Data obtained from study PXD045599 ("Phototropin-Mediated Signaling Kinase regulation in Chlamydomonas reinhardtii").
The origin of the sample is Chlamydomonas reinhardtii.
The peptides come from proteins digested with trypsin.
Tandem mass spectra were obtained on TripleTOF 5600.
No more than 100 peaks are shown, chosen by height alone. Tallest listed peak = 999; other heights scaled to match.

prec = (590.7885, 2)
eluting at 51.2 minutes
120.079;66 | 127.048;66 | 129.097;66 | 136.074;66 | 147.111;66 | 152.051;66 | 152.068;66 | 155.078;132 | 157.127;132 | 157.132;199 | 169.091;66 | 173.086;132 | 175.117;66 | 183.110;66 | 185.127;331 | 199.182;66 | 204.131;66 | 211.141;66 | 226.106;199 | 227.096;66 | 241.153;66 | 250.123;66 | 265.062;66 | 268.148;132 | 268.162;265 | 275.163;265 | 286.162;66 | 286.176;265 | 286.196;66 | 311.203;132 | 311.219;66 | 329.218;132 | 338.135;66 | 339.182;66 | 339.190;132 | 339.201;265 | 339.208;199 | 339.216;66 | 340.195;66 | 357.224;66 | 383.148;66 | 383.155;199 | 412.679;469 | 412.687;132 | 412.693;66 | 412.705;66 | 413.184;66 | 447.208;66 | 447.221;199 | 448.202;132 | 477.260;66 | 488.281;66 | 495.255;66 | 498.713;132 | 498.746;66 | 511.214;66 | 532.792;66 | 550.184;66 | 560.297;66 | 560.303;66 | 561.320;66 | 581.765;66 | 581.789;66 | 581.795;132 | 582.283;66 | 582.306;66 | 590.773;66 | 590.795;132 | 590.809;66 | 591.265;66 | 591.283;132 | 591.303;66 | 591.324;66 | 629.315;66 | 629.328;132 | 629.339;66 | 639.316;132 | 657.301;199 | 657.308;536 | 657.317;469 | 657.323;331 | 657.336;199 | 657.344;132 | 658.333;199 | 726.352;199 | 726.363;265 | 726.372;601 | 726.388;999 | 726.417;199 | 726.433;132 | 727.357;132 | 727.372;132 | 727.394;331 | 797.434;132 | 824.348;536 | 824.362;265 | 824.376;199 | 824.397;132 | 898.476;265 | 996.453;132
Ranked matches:
1) LATAPS[+79.9663]LGDAGK (99%)
Chemical formula: C47H82N13O20P; Calculated mass: 1179.5537 Da; Error: +7.4 ppm; Explained intensity: 27%; Bonds covered: 7 of 11; Taxon: Chlamydomonas reinhardtii; Residues the ladder does not order: L1-A2, P5-S6, G8-A10
Peak labels: y1 at 147.11; a2 at 157.13; b2 at 185.13; y2 at 204.13; b3-H2O at 268.16; b3 at 286.18; b4-H2O at 339.20; y8++ at 412.68; y5 at 447.22; y9++ at 448.20; y6 at 560.30; prec-H2O++ at 581.79; y7-H3PO4 at 629.33; y8-H3PO4 at 726.37; y8 at 824.35; y10-H3PO4 at 898.48; y10 at 996.45